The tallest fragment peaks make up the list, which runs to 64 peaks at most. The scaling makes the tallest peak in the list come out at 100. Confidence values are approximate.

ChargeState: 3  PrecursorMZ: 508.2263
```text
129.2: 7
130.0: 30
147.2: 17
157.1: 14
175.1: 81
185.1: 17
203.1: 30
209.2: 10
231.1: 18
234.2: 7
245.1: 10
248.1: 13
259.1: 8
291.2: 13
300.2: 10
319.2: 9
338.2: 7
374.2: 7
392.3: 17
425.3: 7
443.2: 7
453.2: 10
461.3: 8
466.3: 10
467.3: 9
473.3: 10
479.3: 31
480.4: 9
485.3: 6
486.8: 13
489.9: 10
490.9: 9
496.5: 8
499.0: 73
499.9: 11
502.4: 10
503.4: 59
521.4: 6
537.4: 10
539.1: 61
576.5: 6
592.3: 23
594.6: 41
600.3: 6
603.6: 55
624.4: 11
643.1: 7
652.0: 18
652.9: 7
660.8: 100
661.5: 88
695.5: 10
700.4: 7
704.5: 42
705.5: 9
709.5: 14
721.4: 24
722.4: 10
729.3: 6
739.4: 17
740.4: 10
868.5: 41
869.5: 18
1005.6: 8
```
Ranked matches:
* DSDEAHFELSTGSK, probability 99%
Elemental formula: C63H95N17O27 | Theoretical neutral mass: 1521.6583 Da | Explained intensity: 58% | Backbone bonds with an ion: 13 of 13 | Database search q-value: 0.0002 | Protein: Flagellar M-ring protein FliF (Ccel_2051, B8I3Q4) | Location: 91-104 | Protein's organism: Ruminiclostridium cellulolyticum | Precursor neutral mass: 1521.657 Da | Order taken from the database: none
Peaks accounted for: 129.2: y1-18 | 147.2: y1 | 175.1: a2 | 185.1: b2-18 | 203.1: b2 | 234.2: y2 | 291.2: y3 | 300.2: b3-18 | 374.2: y4-18 | 392.3: y4 | 461.3: y5-18 | 466.3: b8(2+) | 479.3: y5 | 480.4: y5 iso1 | 502.4: p-18(3+) | 503.4: y9(2+) | 539.1: y10(2+) | 592.3: y6 | 603.6: y11(2+) | 652.0: y12-18(2+) | 660.8: y12(2+) | 695.5: y13-18(2+) | 704.5: y13(2+) | 721.4: y7 | 722.4: y7 iso1 | 868.5: y8 | 869.5: y8 iso1 | 1005.6: y9

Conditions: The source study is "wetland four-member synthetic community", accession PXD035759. The sample: organism: Ruminiclostridium cellulolyticum + Desulfovibrio vulgaris + Methanospirillum hungatei + Methanosaeta concilii; strain: H10 + Hildenborough + JF-1 + GP6; material: cells (quad-culture cell pellet); medium: modified VM medium with 10 g/L cellulose. Enzyme: trypsin. Spectra from LTQ Orbitrap Elite, fragmentation method HCD. Fragment m/z values are accurate only to about 0.5.